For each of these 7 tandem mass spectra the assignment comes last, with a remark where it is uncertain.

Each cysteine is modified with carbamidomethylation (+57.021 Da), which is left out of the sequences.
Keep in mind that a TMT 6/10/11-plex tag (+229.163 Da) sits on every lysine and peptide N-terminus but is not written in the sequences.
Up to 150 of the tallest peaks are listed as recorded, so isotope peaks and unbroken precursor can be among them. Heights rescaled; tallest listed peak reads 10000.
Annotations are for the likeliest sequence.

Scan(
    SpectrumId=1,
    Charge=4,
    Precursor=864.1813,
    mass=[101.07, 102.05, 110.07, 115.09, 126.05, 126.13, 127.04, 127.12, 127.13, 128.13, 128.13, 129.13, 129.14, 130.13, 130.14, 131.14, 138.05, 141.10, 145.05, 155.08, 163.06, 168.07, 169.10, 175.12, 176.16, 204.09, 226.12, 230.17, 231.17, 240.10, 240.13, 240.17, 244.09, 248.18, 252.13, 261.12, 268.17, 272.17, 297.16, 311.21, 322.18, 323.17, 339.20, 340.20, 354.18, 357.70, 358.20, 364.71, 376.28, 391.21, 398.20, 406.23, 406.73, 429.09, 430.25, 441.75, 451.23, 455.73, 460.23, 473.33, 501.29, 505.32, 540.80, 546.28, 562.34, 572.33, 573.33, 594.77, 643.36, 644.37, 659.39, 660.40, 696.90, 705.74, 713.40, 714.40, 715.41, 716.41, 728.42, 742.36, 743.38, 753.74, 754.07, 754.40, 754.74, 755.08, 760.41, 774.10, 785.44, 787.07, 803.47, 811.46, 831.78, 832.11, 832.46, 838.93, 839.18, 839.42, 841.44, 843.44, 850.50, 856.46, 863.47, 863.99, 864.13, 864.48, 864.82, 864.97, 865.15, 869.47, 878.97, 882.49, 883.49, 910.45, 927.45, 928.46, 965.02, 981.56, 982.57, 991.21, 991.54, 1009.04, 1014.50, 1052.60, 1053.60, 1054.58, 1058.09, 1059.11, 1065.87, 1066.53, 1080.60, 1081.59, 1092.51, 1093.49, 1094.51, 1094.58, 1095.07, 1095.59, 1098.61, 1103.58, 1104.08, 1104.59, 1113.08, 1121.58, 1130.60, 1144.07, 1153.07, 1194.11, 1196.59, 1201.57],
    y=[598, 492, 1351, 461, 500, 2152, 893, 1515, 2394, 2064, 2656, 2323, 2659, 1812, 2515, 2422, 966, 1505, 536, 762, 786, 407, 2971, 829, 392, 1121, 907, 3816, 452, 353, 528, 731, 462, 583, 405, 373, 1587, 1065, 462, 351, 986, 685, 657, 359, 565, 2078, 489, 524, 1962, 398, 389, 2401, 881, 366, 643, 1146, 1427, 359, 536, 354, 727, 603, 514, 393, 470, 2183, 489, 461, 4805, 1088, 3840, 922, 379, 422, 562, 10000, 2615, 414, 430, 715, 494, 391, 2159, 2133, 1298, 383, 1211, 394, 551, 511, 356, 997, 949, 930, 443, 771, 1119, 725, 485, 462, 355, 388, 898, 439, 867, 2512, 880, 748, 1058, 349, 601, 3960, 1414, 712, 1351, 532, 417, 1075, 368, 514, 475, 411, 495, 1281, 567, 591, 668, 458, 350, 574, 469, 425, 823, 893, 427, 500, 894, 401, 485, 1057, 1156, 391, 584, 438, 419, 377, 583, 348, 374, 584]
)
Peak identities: 376.28 y1; 505.32 y2; 562.34 y3; 659.39 y4; 430.25 b2; 501.29 b3; 572.33 b4; 643.36 b5; 714.40 b6; 811.46 b7; 882.49 b8; 981.56 b9; 1052.60 b10; 728.42 y5-H3PO4; 364.71 y5-H3PO4++; 1098.61 y9-H3PO4; 226.12 int. APG; 240.13 int. AAP; 252.13 int. PGP; 268.17 int. PAV; 297.16 int. PAQ; 323.17 int. APGP; 339.20 int. APAV; 354.18 int. GPAQ; 391.21 int. PGHV; 451.23 int. PGPAQ; 101.07 immonium Q; 102.05 immonium E; 110.07 immonium H; 230.17 cleaved tag; 126.13 reporter ion; 127.12 reporter ion; 127.13 reporter ion; 128.13 reporter ion; 128.13 reporter ion; 129.13 reporter ion; 129.14 reporter ion; 130.13 reporter ion; 130.14 reporter ion; 131.14 reporter ion; 231.17 cleaved tag 13C; 573.33 b4 13C; 644.37 b5 13C; 660.40 y4 13C; 715.41 b6 13C; 716.41 b6 13C2; 883.49 b8 13C; 982.57 b9 13C; 1053.60 b10 13C
Assignment: AEAAAAPAVAPGPAQPGHVS(ph)PTPATTS(ph)PGEK (confidence 0.55); or AEAAAAPAVAPGPAQPGHVSPT(ph)PATTS(ph)PGEK (confidence 0.35)
The peaks do not settle the modification site.
Taxon: Rattus norvegicus; Neutral mass: 3452.696 Da

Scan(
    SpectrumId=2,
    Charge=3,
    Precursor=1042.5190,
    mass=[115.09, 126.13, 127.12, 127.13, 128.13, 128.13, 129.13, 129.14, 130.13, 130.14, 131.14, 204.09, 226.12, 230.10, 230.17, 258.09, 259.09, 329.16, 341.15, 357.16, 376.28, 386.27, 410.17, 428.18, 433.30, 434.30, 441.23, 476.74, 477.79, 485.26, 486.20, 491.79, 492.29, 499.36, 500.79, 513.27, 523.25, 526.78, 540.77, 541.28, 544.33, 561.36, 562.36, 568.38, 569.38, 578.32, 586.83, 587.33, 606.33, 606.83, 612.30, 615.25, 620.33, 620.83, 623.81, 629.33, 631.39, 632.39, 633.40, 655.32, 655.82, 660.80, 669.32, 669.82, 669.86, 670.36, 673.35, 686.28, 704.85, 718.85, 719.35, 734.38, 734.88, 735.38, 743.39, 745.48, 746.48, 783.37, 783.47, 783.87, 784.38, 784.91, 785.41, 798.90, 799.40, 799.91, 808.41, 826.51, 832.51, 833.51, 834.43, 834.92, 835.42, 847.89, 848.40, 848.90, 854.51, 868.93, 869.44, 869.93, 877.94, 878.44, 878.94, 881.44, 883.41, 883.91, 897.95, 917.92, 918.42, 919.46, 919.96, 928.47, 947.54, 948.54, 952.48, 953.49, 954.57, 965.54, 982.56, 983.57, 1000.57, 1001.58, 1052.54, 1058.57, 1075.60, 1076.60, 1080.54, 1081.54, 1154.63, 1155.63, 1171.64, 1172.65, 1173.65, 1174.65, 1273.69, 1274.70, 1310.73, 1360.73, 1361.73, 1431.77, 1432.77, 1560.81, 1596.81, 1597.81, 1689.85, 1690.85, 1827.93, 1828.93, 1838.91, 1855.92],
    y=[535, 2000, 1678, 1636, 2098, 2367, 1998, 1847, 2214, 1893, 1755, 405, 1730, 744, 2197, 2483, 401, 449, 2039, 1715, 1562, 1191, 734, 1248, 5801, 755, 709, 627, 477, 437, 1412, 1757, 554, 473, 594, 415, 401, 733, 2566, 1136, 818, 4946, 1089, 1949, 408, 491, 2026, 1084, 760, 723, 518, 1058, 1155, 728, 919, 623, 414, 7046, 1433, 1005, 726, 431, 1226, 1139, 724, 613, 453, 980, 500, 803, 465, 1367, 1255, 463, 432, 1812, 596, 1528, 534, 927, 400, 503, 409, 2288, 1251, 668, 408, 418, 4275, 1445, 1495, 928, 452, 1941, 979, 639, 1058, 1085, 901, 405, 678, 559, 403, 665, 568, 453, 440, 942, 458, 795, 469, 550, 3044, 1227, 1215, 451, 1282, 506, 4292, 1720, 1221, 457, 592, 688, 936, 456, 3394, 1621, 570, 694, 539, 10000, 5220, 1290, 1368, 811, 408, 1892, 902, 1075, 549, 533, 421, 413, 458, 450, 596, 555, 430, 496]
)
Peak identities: 376.28 y1; 433.30 y2; 561.36 y3; 632.39 y4; 745.48 y5; 832.51 y6; 947.54 y7; 1075.60 y8; 1172.65 y9; 586.83 y9++; 1273.69 y10; 1360.73 y11; 1431.77 y12; 1560.81 y13; 1689.85 y14; 386.27 b1; 499.36 b2; 881.44 b6; 441.23 b6++; 952.48 b7; 476.74 b7++; 1080.54 b8; 540.77 b8++; 669.32 b10++; 718.85 b11++; 783.37 b12++; 847.89 b13++; 883.41 b14++; 544.33 y3-NH3; 1058.57 y8-NH3; 1154.63 y9-H2O; 1155.63 y9-NH3; 578.32 y9-NH3++; 568.38 b3-H3PO4; 783.47 b6-H3PO4; 854.51 b7-H3PO4; 982.56 b8-H3PO4; 491.79 b8-H3PO4++; 620.33 b10-H3PO4++; 660.80 b10-NH3++; 669.86 b11-H3PO4++; 734.38 b12-H3PO4++; 1596.81 b13-H3PO4; 798.90 b13-H3PO4++; 834.43 b14-H3PO4++; 877.94 b15-H3PO4++; 917.92 b15-H2O++; 1855.92 b16-H3PO4; 928.47 b16-H3PO4++; 1052.54 a8; 226.12 int. QP; 230.10 int. PC-CO; 258.09 int. PC; 259.09 int. EE; 341.15 int. PQD; 357.16 int. PCV; 428.18 int. PQDS; 486.20 int. PCVE; 612.30 int. PQDSLA; 615.25 int. PCVEE; 686.28 int. PCVEEA; 230.17 cleaved tag; 126.13 reporter ion; 127.12 reporter ion; 127.13 reporter ion; 128.13 reporter ion; 128.13 reporter ion; 129.13 reporter ion; 129.14 reporter ion; 130.13 reporter ion; 130.14 reporter ion; 131.14 reporter ion; 434.30 y2 13C; 492.29 b8-H3PO4++ 13C; 541.28 b8++ 13C; 562.36 y3 13C; 569.38 b3-H3PO4 13C; 587.33 y9++ 13C; 620.83 b10-H3PO4++ 13C; 633.40 y4 13C; 669.82 b10++ 13C; 670.36 b11-H3PO4++ 13C; 719.35 b11++ 13C; 734.88 b12-H3PO4++ 13C; 735.38 b12-H3PO4++ 13C2; 746.48 y5 13C; 783.87 b12++ 13C; 784.38 b12++ 13C2; 799.40 b13-H3PO4++ 13C; 799.91 b13-H3PO4++ 13C2; 833.51 y6 13C; 834.92 b14-H3PO4++ 13C; 835.42 b14-H3PO4++ 13C2; 848.40 b13++ 13C; 848.90 b13++ 13C2; 878.44 b15-H3PO4++ 13C; 878.94 b15-H3PO4++ 13C2; 883.91 b14++ 13C; 918.42 b15-H2O++ 13C; 948.54 y7 13C; 953.49 b7 13C; 983.57 b8-H3PO4 13C; 1076.60 y8 13C; 1081.54 b8 13C; 1173.65 y9 13C; 1174.65 y9 13C2; 1274.70 y10 13C; 1361.73 y11 13C; 1432.77 y12 13C; 1597.81 b13-H3PO4 13C; 1690.85 y14 13C
Assignment: RIS(ph)SGAAQPCVEEASTPQDSLAQGK (confidence 0.65); or RISS(ph)GAAQPCVEEASTPQDSLAQGK (confidence 0.35)
The peaks do not settle the modification site.
Taxon: Rattus norvegicus; Neutral mass: 3124.535 Da

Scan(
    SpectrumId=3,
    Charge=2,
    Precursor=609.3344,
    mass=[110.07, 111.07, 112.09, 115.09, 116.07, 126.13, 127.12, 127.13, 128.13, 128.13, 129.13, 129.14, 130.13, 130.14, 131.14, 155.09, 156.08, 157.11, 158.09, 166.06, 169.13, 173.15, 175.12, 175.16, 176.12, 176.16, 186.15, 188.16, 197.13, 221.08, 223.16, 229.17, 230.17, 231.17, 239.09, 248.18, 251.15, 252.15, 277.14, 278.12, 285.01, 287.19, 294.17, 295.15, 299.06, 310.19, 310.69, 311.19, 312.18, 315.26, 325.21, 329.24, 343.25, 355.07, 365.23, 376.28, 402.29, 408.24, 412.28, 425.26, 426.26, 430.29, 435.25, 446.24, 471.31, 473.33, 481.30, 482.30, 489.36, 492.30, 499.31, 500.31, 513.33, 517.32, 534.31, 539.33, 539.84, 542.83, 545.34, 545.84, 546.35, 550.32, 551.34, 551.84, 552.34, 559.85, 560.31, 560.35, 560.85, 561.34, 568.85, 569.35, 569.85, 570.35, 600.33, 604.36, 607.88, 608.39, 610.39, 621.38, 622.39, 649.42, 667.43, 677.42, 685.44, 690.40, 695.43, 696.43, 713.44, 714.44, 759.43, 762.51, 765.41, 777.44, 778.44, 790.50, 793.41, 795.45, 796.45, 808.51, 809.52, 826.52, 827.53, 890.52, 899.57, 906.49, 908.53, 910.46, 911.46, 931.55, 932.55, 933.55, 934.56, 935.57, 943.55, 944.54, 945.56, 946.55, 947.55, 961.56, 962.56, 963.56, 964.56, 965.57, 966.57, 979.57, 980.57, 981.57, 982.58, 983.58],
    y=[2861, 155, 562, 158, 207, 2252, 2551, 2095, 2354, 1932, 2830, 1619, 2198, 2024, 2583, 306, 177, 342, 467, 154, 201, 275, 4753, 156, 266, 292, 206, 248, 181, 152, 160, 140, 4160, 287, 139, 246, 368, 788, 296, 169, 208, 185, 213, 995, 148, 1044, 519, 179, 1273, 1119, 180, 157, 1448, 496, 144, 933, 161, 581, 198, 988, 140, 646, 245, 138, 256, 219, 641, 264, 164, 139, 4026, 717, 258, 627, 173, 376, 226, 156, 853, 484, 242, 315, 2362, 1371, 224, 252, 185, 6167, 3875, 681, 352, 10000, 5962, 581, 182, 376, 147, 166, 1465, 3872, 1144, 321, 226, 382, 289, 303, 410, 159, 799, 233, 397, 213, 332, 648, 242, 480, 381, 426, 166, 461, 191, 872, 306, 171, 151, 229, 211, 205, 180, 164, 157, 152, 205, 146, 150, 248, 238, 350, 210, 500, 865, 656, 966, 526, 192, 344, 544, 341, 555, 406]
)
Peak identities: 175.12 y1; 312.18 y2; 425.26 y3; 621.38 y5; 343.25 b1; 430.29 b2; 793.41 b5; 906.49 b6; 157.11 y1-H2O; 158.09 y1-NH3; 294.17 y2-H2O; 295.15 y2-NH3; 408.24 y3-NH3; 604.36 y5-NH3; 690.40 y6-H3PO4; 777.44 y7-H3PO4; 412.28 b2-H2O; 499.31 b3-H3PO4; 695.43 b5-H3PO4; 808.51 b6-H3PO4; 315.26 a1; 402.29 a2; 765.41 a5; 560.35 parent-H3PO4++; 600.33 parent-H2O++; 169.13 int. PV-CO; 197.13 int. PV; 223.16 int. LH-CO; 251.15 int. LH; 110.07 immonium H; 112.09 immonium R-NH3; 230.17 cleaved tag; 126.13 reporter ion; 127.12 reporter ion; 127.13 reporter ion; 128.13 reporter ion; 128.13 reporter ion; 129.13 reporter ion; 129.14 reporter ion; 130.13 reporter ion; 130.14 reporter ion; 131.14 reporter ion; 111.07 immonium H 13C; 176.12 y1 13C; 231.17 cleaved tag 13C; 426.26 y3 13C; 500.31 b3-H3PO4 13C; 560.85 parent-H3PO4++ 13C; 561.34 parent-H3PO4++ 13C2; 622.39 y5 13C; 696.43 b5-H3PO4 13C; 778.44 y7-H3PO4 13C; 809.52 b6-H3PO4 13C
Assignment: LSS(ph)PVLHR (confidence 0.99)
Modifications: phosphorylation on S3; Intensity explained: 58%; Cleavages seen: 6 of 7; Taxon: Rattus norvegicus; Neutral mass: 1216.654 Da

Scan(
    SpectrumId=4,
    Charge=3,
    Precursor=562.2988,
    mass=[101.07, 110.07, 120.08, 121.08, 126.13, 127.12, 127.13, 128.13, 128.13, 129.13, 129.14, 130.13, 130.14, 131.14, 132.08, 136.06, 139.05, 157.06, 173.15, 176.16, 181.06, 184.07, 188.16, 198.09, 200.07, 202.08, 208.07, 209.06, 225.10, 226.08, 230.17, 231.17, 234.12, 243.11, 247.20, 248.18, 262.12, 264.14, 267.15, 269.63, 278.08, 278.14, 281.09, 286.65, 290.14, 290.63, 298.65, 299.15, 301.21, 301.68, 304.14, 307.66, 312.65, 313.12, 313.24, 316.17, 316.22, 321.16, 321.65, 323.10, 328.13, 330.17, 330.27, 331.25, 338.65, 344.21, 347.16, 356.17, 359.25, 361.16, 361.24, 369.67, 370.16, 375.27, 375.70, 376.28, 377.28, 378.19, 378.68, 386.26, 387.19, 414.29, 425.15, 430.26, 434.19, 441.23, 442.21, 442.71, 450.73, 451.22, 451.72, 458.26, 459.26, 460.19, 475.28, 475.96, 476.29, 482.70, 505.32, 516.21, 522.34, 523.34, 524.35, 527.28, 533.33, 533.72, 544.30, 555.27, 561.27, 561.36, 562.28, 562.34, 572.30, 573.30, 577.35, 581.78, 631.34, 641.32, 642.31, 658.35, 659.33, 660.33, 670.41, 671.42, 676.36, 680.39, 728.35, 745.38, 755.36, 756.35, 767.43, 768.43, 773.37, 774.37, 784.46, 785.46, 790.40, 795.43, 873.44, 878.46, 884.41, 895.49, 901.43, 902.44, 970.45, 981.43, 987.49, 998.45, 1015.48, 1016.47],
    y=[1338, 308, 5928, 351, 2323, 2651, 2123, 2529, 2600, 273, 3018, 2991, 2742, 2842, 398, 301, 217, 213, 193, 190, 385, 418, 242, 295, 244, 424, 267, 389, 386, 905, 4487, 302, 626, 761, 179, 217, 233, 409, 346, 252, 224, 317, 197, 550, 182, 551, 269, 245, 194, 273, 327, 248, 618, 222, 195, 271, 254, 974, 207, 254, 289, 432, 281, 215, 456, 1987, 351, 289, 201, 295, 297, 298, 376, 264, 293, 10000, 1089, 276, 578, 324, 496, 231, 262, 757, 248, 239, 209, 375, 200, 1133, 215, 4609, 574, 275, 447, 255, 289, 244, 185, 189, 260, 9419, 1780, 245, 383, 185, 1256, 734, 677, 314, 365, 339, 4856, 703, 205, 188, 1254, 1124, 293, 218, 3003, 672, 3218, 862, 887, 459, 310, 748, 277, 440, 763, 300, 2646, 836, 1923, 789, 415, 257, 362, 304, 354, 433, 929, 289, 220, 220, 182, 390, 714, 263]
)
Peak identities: 376.28 y1; 523.34 y2; 670.41 y3; 784.46 y4; 344.21 b1; 458.26 b2; 572.30 b3; 659.33 b4; 773.37 b5; 901.43 b6; 1015.48 b7; 359.25 y1-NH3; 767.43 y4-NH3; 895.49 y5-NH3; 441.23 b2-NH3; 555.27 b3-NH3; 641.32 b4-H2O; 642.31 b4-NH3; 755.36 b5-H2O; 756.35 b5-NH3; 884.41 b6-NH3; 998.45 b7-NH3; 316.22 a1; 430.26 a2; 544.30 a3; 631.34 a4; 745.38 a5; 873.44 a6; 987.49 a7; 184.07 int. NS-H2O; 202.08 int. NS; 234.12 int. NF-CO; 243.11 int. NQ; 262.12 int. NF; 101.07 immonium Q; 120.08 immonium F; 230.17 cleaved tag; 126.13 reporter ion; 127.12 reporter ion; 127.13 reporter ion; 128.13 reporter ion; 128.13 reporter ion; 129.13 reporter ion; 129.14 reporter ion; 130.13 reporter ion; 130.14 reporter ion; 131.14 reporter ion; 121.08 immonium F 13C; 231.17 cleaved tag 13C; 377.28 y1 13C; 459.26 b2 13C; 524.35 y2 13C; 573.30 b3 13C; 660.33 b4 13C; 671.42 y3 13C; 768.43 y4-NH3 13C; 774.37 b5 13C; 785.46 y4 13C; 902.44 b6 13C; 1016.47 b7 13C
Assignment: NNNSNQNFFK (confidence 0.99)
Modifications: only the fixed ones; Intensity explained: 77%; Cleavages seen: 9 of 9; Taxon: Rattus norvegicus; Neutral mass: 1683.875 Da

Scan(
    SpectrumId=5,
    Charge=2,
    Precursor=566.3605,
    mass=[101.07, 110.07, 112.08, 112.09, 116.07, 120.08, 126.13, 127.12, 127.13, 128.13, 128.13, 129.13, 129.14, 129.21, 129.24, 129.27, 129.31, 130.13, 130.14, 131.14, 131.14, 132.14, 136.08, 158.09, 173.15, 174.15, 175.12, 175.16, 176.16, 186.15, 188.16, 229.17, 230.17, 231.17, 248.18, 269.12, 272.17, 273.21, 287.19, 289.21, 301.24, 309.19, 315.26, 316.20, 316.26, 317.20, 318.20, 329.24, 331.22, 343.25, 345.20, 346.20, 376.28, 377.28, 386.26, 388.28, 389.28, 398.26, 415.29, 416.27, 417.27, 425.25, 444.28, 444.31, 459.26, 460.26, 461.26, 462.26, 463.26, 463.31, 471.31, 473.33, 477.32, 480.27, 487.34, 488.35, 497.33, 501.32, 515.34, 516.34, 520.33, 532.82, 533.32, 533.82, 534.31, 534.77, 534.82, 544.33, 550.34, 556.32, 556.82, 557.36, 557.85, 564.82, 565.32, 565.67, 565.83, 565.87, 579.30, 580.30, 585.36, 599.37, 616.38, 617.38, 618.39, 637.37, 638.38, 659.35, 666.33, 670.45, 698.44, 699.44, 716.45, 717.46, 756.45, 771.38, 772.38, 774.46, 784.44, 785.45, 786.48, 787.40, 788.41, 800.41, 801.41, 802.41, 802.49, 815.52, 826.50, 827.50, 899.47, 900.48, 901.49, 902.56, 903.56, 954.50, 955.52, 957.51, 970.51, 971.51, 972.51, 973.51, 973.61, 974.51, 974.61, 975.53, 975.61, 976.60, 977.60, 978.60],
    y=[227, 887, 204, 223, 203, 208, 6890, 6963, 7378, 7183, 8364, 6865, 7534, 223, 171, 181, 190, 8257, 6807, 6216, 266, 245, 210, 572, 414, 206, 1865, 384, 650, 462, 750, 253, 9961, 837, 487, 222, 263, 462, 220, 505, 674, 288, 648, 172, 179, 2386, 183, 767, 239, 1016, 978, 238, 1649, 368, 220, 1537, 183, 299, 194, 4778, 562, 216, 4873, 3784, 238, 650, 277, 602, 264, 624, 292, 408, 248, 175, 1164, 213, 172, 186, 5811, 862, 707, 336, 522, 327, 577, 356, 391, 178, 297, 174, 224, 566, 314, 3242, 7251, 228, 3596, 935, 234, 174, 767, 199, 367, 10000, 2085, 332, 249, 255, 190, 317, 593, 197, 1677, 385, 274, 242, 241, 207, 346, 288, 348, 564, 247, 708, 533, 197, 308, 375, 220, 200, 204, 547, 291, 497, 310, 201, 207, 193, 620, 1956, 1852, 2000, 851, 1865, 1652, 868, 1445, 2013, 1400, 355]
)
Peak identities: 376.28 y1; 463.31 y2; 520.33 y3; 617.38 y4; 309.19 y4++; 716.45 y5; 815.52 y6; 317.20 b1; 416.27 b2; 515.34 b3; 756.45 b6; 599.37 y4-H2O; 698.44 y5-H2O; 398.26 b2-H2O; 497.33 b3-H2O; 289.21 a1; 388.28 a2; 487.34 a3; 557.36 parent-H2O++; 230.17 cleaved tag; 126.13 reporter ion; 127.12 reporter ion; 127.13 reporter ion; 128.13 reporter ion; 128.13 reporter ion; 129.13 reporter ion; 129.14 reporter ion; 130.13 reporter ion; 130.14 reporter ion; 131.14 reporter ion; 131.14 reporter ion; 132.14 reporter ion 13C; 231.17 cleaved tag 13C; 318.20 b1 13C; 377.28 y1 13C; 389.28 a2 13C; 417.27 b2 13C; 488.35 a3 13C; 516.34 b3 13C; 618.39 y4 13C; 699.44 y5-H2O 13C; 717.46 y5 13C
Assignment: SVVPGSK (confidence 0.99)
Modifications: only the fixed ones; Intensity explained: 62%; Cleavages seen: 6 of 6; Neutral mass: 1130.706 Da

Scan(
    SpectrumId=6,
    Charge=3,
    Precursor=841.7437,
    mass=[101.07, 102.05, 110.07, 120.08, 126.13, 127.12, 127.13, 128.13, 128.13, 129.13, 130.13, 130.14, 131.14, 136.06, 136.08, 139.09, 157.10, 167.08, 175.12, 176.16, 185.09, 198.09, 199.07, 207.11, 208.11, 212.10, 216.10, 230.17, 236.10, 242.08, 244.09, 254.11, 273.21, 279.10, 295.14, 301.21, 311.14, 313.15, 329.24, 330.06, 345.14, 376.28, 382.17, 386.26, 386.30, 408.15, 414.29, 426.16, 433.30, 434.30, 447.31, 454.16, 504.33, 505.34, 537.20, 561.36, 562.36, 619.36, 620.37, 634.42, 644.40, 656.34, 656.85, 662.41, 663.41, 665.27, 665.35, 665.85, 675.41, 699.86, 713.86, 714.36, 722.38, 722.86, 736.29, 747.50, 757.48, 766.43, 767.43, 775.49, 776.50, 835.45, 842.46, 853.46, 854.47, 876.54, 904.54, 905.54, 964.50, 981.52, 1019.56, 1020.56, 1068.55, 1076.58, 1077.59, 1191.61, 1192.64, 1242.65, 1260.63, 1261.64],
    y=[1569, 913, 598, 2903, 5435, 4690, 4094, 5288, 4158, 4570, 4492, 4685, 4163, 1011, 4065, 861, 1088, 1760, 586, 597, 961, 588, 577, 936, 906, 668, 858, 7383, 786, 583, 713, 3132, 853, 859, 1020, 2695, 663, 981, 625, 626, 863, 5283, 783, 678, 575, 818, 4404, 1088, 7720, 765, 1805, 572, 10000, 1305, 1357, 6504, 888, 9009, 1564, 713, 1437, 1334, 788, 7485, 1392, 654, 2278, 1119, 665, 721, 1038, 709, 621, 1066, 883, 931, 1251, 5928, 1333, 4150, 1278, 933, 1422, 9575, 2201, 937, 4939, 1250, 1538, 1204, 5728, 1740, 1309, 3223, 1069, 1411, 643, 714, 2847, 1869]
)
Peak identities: 376.28 y1; 433.30 y2; 504.33 y3; 619.36 y4; 766.43 y5; 853.46 y6; 981.52 y7; 1068.55 y8; 301.21 b1; 414.29 b2; 561.36 b3; 662.41 b4; 775.49 b5; 904.54 b6; 1019.56 b7; 1076.58 b8; 1191.61 b9; 835.45 y6-H2O; 964.50 y7-NH3; 644.40 b4-H2O; 757.48 b5-H2O; 1260.63 b10-H3PO4; 273.21 a1; 386.30 a2; 634.42 a4; 747.50 a5; 876.54 a6; 157.10 int. PS-CO; 167.08 int. PS-H2O; 185.09 int. PS; 198.09 int. SQ-H2O; 216.10 int. SQ; 244.09 int. DAG; 295.14 int. PSQ-H2O; 313.15 int. PSQ; 101.07 immonium Q; 102.05 immonium E; 120.08 immonium F; 230.17 cleaved tag; 126.13 reporter ion; 127.12 reporter ion; 127.13 reporter ion; 128.13 reporter ion; 128.13 reporter ion; 129.13 reporter ion; 130.13 reporter ion; 130.14 reporter ion; 131.14 reporter ion; 434.30 y2 13C; 505.34 y3 13C; 562.36 b3 13C; 620.37 y4 13C; 663.41 b4 13C; 767.43 y5 13C; 776.50 b5 13C; 854.47 y6 13C; 905.54 b6 13C; 1020.56 b7 13C; 1077.59 b8 13C; 1261.64 b10-H3PO4 13C
Assignment: ALFTLEDGDS(ph)PSQSFDAGK (confidence 0.99)
Modifications: phosphorylation on S10; Intensity explained: 82%; Cleavages seen: 17 of 18; Taxon: Rattus norvegicus; Neutral mass: 2522.209 Da

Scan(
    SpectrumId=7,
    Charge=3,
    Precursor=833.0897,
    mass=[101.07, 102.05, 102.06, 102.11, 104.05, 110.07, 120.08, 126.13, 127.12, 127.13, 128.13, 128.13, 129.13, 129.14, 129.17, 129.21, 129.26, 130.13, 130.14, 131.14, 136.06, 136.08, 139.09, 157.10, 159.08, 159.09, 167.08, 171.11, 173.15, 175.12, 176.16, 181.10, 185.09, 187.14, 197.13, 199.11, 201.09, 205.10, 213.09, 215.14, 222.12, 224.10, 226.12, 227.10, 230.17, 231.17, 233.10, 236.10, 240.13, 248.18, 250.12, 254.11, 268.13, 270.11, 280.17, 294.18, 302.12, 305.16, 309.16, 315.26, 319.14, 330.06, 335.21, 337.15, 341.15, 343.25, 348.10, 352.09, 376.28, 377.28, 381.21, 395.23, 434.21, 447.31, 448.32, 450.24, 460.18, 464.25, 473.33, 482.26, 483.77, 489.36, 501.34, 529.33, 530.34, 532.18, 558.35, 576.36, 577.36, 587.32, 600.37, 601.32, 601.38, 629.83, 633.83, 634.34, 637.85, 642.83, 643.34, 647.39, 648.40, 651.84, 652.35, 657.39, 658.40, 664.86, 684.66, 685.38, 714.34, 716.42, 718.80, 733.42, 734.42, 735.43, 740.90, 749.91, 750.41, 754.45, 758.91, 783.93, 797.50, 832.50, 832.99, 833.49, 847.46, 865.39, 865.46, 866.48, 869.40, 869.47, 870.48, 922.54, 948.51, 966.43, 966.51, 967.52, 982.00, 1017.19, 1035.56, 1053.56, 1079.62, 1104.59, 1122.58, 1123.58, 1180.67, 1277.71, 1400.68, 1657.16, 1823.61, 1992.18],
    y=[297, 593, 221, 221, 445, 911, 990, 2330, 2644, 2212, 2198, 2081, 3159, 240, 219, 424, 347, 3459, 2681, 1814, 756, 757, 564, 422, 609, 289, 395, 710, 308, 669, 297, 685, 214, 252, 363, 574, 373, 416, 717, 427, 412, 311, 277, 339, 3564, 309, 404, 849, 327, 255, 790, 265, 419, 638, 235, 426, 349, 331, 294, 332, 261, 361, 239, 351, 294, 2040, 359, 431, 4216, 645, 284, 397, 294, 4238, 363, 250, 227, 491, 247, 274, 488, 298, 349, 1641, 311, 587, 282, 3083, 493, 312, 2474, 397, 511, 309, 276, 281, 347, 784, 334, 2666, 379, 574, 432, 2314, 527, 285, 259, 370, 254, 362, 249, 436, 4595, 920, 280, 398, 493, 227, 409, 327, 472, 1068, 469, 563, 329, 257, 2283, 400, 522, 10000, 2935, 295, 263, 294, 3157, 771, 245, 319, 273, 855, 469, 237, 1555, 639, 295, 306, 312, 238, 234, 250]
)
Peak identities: 376.28 y1; 447.31 y2; 576.36 y3; 647.39 y4; 734.42 y5; 865.46 y6; 343.25 b1; 529.33 b2; 600.37 b3; 657.39 b4; 869.47 b6; 1053.56 b8; 558.35 y3-H2O; 280.17 y3-NH3++; 847.46 y6-H2O; 714.34 y11-NH3++; 948.51 b7-H2O; 1122.58 b9-H3PO4; 315.26 a1; 501.34 a2; 157.10 int. PS-CO; 159.08 int. SA; 167.08 int. PS-H2O; 171.11 int. PT-CO; 181.10 int. PT-H2O; 185.09 int. PS; 187.14 int. TL-CO; 197.13 int. TL-H2O; 199.11 int. PT; 201.09 int. AE; 205.10 int. TM-CO; 213.09 int. PD; 215.14 int. TL; 226.12 int. AGP; 233.10 int. TM; 270.11 int. GPD; 341.15 int. AGPD; 352.09 int. PSS(ph); 102.05 immonium E; 104.05 immonium M; 159.09 immonium W; 230.17 cleaved tag; 126.13 reporter ion; 127.12 reporter ion; 127.13 reporter ion; 128.13 reporter ion; 128.13 reporter ion; 129.13 reporter ion; 129.14 reporter ion; 130.13 reporter ion; 130.14 reporter ion; 131.14 reporter ion; 231.17 cleaved tag 13C; 377.28 y1 13C; 448.32 y2 13C; 530.34 b2 13C; 577.36 y3 13C; 601.38 b3 13C; 735.43 y5 13C; 870.48 b6 13C; 1123.58 b9-H3PO4 13C
Assignment: LWAGPDPSS(ph)PTLTMSAEAK (confidence 0.95)
Modifications: phosphorylation on S9; Intensity explained: 69%; Cleavages seen: 12 of 18; Taxon: Rattus norvegicus; Neutral mass: 2496.247 Da

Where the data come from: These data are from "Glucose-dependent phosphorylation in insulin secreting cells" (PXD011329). This sample is of Rattus norvegicus origin. Proteins were proteolysed with trypsin. The experiment used LTQ Orbitrap Elite as its mass spectrometer.